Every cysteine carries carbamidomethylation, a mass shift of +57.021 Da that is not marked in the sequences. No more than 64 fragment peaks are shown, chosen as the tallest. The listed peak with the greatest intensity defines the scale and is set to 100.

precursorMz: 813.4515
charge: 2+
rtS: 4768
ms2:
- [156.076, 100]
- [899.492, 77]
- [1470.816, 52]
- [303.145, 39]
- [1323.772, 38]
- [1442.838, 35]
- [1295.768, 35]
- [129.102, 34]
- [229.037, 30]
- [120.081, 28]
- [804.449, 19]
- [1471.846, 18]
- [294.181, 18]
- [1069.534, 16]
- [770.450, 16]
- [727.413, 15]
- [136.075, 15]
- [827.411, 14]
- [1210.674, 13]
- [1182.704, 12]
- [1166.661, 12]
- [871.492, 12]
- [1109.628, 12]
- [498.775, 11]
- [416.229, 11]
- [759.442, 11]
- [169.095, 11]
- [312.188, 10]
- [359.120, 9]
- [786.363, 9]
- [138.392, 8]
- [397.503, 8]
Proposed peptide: RVVSNTIEPLTLFH (almost certain, 99%)
Modified residues: none | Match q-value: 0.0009 | Protein: Microtubule-associated protein 1A (MAP1A, P78559) | Residues: 178-191 | Species: Homo sapiens | Measured neutral mass: 1624.888 Da
Marked peaks: {"120.081": "imm. F", "156.076": "y1", "303.145": "y2", "416.229": "y3", "498.775": "b9++", "727.413": "y6", "770.450": "b7", "804.449": "parent-H2O++", "871.492": "a8", "899.492": "b8", "1109.628": "b10", "1210.674": "b11", "1295.768": "a12", "1323.772": "b12", "1442.838": "a13", "1470.816": "b13"}

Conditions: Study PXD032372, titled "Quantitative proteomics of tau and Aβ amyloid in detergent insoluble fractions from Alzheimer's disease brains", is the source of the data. Sample species: Homo sapiens. Conditions of this sample: material: frontal cortex; clinical group: Alzheimer's disease. The protease here was Lys-N. Instrument: Orbitrap Eclipse (fragmentation by HCD).